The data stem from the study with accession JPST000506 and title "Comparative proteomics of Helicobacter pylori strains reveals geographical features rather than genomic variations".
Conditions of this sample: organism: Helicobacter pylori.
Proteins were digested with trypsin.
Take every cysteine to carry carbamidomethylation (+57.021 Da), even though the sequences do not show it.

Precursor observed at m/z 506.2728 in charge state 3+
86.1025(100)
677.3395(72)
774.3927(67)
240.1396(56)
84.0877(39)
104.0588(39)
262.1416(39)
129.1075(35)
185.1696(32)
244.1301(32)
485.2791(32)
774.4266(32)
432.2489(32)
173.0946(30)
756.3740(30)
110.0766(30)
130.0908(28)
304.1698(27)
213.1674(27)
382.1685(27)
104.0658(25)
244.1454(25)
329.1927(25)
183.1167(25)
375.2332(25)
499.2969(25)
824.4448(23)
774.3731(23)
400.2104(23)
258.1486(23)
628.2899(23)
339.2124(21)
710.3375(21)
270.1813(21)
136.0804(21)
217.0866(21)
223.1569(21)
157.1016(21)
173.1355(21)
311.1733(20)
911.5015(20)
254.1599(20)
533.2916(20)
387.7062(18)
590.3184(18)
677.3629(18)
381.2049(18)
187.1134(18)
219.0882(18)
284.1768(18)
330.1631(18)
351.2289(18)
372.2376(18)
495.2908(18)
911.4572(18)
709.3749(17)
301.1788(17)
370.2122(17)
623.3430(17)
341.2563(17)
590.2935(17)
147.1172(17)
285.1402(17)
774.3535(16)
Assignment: IVGVTAAMPSGTGLDK
Estimated probability: 0.99
PTMs: none
Chemical formula: C65H113N17O22S
Mass error: -0.1 ppm
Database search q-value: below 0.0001
Organism: Helicobacter pylori
Order not fixed by the main ion series: I1-V2, V4-M8
Labelled peaks:
86.1025(100) "?"
677.3395(72) "y7"
774.3927(67) "y8"
240.1396(56) "?"
84.0877(39) "?"
104.0588(39) "?"
262.1416(39) "y2"
129.1075(35) "?"
185.1696(32) "a2"
244.1301(32) "y2-H2O"
485.2791(32) "?"
774.4266(32) "?"
432.2489(32) "y4"
173.0946(30) "?"
756.3740(30) "y8-H2O"
110.0766(30) "?"
130.0908(28) "y1-NH3"
304.1698(27) "?"
213.1674(27) "b2"
382.1685(27) "?"
104.0658(25) "?"
244.1454(25) "?"
329.1927(25) "?"
183.1167(25) "?"
375.2332(25) "y3"
499.2969(25) "?"
824.4448(23) "?"
774.3731(23) "?"
400.2104(23) "?"
258.1486(23) "y5-H2O^2"
628.2899(23) "?"
339.2124(21) "?"
710.3375(21) "?"
270.1813(21) "b3"
136.0804(21) "?"
217.0866(21) "?"
223.1569(21) "?"
157.1016(21) "?"
173.1355(21) "?"
311.1733(20) "?"
911.5015(20) "?"
254.1599(20) "?"
533.2916(20) "y5"
387.7062(18) "y8^2"
590.3184(18) "y6"
677.3629(18) "?"
381.2049(18) "?"
187.1134(18) "?"
219.0882(18) "?"
284.1768(18) "?"
330.1631(18) "y7-H2O^2"
351.2289(18) "b4-H2O"
372.2376(18) "?"
495.2908(18) "?"
911.4572(18) "?"
709.3749(17) "?"
301.1788(17) "?"
370.2122(17) "?"
623.3430(17) "?"
341.2563(17) "?"
590.2935(17) "?"
147.1172(17) "y1"
285.1402(17) "?"
774.3535(16) "?"